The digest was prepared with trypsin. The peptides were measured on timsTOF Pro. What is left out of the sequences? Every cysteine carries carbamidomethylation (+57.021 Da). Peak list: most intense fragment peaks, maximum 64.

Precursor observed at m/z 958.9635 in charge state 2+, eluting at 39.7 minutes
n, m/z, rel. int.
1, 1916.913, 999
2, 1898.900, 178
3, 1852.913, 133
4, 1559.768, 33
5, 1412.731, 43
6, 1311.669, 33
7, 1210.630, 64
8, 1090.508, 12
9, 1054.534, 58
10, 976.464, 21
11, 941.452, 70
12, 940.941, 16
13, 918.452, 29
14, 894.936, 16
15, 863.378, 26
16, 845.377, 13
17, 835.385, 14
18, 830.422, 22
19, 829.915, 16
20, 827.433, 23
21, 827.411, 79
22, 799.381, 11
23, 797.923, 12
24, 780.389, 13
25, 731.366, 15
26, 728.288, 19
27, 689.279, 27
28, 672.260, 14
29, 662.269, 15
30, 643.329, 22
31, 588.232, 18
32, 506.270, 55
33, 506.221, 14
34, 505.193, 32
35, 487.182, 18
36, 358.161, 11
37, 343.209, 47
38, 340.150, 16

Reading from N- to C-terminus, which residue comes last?
Arginine, written R.

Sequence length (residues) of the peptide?
A total of 17 residues.

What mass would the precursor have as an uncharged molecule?
The expression (m/z − 1.00728) × 2 evaluates to 1915.912 Da.

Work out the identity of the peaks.
343.21 -> y3 +PAR, 506.27 -> y4 +Y, 643.33 -> y5 +H, 827.41 -> y7 +PS, 941.45 -> y8 +N, 1054.53 -> y9 +L, 1210.63 -> y11 +GV, 1311.67 -> y12 +T, 1412.73 -> y13 +T, 1559.77 -> y14 +M[Oxidation], 780.39 -> y14++, 829.92 -> y15++ +V, 358.16 -> b3 +EEV, 505.19 -> b4 +M[Oxidation], 863.38 -> b8, 976.46 -> b9 +L, 1090.51 -> b10 +N, 797.92 -> y15-CH4SO++, 340.15 -> b3-H2O, 487.18 -> b4-H2O, 588.23 -> b5-H2O, 689.28 -> b6-H2O, 799.38 -> b8-CH4SO, 845.38 -> b8-H2O, 835.39 -> a8, 1916.91 -> parent, 830.42 -> y15++ isotope

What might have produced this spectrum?
  EEVM[Oxidation]TTGVLNPSHYPAR (confidence 99%)

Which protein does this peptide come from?
Cystatin LXN-type domain-containing protein (LOC110507055, A0A8K9XJB6, Oncorhynchus mykiss), residues 87 to 103 (shared; other genes: 1).

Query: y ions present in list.
y3, y4, y5, y7, y8, y9, y11, y12, y13, y14 and y15.